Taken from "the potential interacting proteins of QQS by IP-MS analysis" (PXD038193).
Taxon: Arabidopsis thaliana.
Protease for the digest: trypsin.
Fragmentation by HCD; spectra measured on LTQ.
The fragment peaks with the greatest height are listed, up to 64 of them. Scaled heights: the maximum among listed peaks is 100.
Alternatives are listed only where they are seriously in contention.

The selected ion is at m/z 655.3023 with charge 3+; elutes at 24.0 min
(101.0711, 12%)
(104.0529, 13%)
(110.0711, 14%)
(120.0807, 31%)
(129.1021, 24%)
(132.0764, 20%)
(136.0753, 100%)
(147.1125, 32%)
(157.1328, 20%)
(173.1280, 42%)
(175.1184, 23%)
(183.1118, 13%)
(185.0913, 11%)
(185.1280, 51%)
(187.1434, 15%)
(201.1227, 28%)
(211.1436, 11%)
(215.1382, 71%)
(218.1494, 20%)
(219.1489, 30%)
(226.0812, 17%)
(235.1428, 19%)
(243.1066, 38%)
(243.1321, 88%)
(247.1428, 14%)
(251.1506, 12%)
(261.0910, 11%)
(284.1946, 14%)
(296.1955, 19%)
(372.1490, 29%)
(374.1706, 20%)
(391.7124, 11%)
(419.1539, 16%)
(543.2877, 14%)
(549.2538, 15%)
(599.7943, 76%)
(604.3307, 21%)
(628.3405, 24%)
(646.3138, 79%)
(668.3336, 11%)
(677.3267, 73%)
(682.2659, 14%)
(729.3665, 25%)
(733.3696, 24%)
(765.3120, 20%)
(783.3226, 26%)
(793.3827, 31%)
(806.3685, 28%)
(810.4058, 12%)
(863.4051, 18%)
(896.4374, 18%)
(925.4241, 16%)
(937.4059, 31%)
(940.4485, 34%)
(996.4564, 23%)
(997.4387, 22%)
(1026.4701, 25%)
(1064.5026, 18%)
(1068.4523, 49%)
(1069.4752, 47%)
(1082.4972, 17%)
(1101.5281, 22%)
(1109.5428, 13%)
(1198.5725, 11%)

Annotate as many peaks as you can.
- 147.11: y1+
- 218.15: y2+
- 604.33: y6+
- 733.37: y7+
- 896.44: y8+
- 1082.50: y10+
- 251.15: b2+
- 682.27: b7+
- 783.32: b8+
- 997.44: b10+
- 1068.45: b11+
- 129.10: y1-H2O+
- 201.12: y2-NH3+
- 1064.50: y10-H2O+
- 765.31: b8-H2O+
- 110.07: immonium H
- 136.08: immonium Y

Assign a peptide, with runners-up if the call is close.
1. HLGGSDDTVDAYESGELAK | near certain, 99%